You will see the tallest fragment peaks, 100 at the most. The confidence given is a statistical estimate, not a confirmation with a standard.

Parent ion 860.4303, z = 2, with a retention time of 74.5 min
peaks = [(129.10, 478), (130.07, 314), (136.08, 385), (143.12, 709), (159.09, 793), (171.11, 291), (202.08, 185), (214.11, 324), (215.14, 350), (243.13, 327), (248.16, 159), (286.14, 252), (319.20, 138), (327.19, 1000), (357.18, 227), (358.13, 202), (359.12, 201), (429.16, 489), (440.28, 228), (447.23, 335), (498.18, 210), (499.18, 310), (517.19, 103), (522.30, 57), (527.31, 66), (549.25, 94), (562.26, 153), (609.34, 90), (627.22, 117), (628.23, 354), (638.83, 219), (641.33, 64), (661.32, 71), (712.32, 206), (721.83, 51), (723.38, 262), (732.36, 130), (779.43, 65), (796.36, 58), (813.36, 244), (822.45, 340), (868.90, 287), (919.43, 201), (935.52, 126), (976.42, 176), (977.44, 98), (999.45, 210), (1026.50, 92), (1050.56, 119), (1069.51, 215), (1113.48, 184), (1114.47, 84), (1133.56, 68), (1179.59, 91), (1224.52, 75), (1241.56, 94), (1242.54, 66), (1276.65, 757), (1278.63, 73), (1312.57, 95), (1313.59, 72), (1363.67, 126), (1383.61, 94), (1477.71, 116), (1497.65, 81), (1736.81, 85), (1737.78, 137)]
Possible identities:
#1 IENSPEDIVNSSLFR (confidence 0.99)
Formula: C74H118N20O27 | Calculated monoisotopic mass: 1718.8475 Da | Mass error: -0.9 ppm | Protein match: Ribosomal RNA-processing protein 8 (PF3D7_0925200, Q8I2Q6) | Protein positions: 188-202 | Taxon: Plasmodium falciparum
Peak identities: y11 at 1276.65, SPED internal at 429.16, a2 at 215.14, y7 at 822.45, b2 at 243.13, y6 at 723.38, b3 at 357.18, y11²⁺ at 638.83, y12 at 1363.67, y8 at 935.52, y9 at 1050.56, y13 at 1477.71, y10 at 1179.59, y5 at 609.34, y4 at 522.30

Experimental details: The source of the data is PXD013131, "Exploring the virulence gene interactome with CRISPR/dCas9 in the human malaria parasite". The sample was obtained from Plasmodium falciparum 3D7. Conditions of this sample: strain: 3D7. Digestion protease: trypsin. Instrument: Q Exactive HF-X; fragmentation: HCD.